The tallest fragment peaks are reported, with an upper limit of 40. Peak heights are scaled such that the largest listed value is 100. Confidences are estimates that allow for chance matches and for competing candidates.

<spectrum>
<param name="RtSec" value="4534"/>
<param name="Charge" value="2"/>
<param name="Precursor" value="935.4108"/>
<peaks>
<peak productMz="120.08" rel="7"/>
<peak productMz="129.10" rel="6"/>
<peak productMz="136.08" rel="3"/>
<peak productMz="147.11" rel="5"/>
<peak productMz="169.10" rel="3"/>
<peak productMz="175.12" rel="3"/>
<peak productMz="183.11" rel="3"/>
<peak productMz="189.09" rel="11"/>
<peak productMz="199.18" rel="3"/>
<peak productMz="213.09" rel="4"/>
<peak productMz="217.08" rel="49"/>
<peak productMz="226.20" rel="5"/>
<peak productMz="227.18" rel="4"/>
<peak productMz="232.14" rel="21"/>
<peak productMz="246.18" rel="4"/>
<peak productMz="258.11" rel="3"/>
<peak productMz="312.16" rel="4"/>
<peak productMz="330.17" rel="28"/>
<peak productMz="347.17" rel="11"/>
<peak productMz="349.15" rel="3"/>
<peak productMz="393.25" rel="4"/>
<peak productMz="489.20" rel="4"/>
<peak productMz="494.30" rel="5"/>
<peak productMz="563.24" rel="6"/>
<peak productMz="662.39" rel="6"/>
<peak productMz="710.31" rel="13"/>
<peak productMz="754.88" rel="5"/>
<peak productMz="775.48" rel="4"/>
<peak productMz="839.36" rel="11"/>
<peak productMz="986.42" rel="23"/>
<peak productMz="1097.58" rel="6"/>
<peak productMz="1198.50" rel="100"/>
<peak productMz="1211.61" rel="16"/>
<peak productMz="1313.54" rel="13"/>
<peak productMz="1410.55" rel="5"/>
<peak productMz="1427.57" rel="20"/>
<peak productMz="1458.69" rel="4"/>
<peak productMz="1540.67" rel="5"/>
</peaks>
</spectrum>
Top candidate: SELLNDPDFEFTDDGR (99%)
Chemical formula: C80H116N20O32; Calculated mass: 1868.8065 Da; Intensity explained: 80%; Backbone bonds with an ion: 12 of 15; Order taken from the database: S1-E2, P7-D8, T12-D13
Annotated peaks:
- 175.12: y1
- 232.14: y2
- 347.17: y3
- 563.24: y5
- 710.31: y6
- 839.36: y7
- 986.42: y8
- 1198.50: y10
- 1313.54: y11
- 1427.57: y12
- 1540.67: y13
- 217.08: b2
- 330.17: b3
- 1410.55: y12-NH3
- 312.16: b3-H2O
- 189.09: a2
- 199.18: int LL-CO
- 213.09: int DP
- 227.18: int LL
- 489.20: int PDFE
- 120.08: Imm-F

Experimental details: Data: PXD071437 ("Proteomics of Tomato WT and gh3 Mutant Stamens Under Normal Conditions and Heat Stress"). The biological material was derived from Solanum lycopersicum. Peptides were generated by digestion with trypsin. Mass spectrometer used: Q Exactive.